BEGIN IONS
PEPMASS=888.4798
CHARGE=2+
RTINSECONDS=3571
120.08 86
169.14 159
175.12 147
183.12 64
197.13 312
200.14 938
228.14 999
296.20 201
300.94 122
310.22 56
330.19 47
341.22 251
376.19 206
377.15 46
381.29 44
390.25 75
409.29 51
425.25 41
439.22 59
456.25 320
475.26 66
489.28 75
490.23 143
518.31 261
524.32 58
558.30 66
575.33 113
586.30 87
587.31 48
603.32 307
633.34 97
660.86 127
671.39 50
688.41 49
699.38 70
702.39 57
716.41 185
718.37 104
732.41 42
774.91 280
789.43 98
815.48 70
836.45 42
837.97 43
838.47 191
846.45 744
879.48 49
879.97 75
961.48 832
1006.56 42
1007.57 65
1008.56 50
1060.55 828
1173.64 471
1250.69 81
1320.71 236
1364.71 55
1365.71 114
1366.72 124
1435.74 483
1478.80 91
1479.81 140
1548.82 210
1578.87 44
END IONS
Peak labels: 120.08 is Imm-F, 175.12 is y1, 200.14 is a2, 228.14 is b2, 341.22 is b3, 376.19 is int. IDF, 390.25 is y3, 439.22 is b4-NH3, 456.25 is b4, 475.26 is int. DFLV, 489.28 is int. IIDF, 518.31 is y4, 575.33 is a5, 586.30 is b5-NH3, 603.32 is b5, 633.34 is y5, 660.86 is y12²⁺, 688.41 is a6, 699.38 is b6-NH3, 716.41 is b6, 718.37 is y13²⁺, 732.41 is y6, 774.91 is y14²⁺, 789.43 is y7, 815.48 is b7, 846.45 is y8, 879.48 is parent-H2O²⁺, 879.97 is parent-NH3²⁺, 961.48 is y9, 1060.55 is y10, 1173.64 is y11, 1320.71 is y12, 1435.74 is y13, 1548.82 is y14
Best hit: NIIDFLVDGGVDQSKR - secure
Mods: none
Monoisotopic mass: 1774.9214 Da
Explained intensity: 77%
Cleavages seen: 13 of 15

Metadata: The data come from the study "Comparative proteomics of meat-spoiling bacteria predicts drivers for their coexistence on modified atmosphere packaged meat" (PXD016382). Five meat-spoiling bacteria (Brochothrix thermosphacta and four lactic acid bacteria of the genera Carnobacterium and Leuconostoc) were grown in a meat simulation medium under constant aeration with air, 100% N2, 30% CO2/70% O2 or 30% CO2/70% N2. The study asks how oxygen and carbon dioxide reshape each species' proteome, using label-free quantitative proteomics of exponential-phase cells from triplicate cultures. Recorded for this sample: material: bacterial cells; medium: meat simulation medium; time: exponential growth phase. Proteins were proteolysed with trypsin. Spectra were recorded on Q Exactive HF-X using HCD fragmentation.